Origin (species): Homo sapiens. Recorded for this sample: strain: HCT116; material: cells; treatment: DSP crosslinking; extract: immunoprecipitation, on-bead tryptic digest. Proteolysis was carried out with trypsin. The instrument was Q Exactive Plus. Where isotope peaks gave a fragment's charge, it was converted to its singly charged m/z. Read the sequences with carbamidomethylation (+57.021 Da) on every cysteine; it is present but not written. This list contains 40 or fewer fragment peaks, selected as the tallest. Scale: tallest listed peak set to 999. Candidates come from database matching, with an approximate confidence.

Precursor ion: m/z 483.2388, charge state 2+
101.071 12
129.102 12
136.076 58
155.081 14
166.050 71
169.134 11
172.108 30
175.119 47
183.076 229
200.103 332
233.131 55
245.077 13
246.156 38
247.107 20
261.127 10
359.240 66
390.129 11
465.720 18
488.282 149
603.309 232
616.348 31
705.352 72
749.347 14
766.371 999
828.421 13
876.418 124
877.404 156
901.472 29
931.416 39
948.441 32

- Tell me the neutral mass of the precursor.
  With 1.00728 as the proton mass, (m/z − 1.00728) × 2 = 964.463 Da.

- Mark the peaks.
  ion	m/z
imm(Q)	101.071
imm(Y)	136.076
a2	172.108
y1	175.119
b2-NH3	183.076
b2	200.103
DE internal	245.077
y2	246.156
y3	359.240
y4	488.282
y5	603.309
y6-NH3	749.347
y6	766.371
y7-H2O	876.418
y7-NH3	877.404

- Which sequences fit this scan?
  AQYDELAR
Posterior probability: 0.99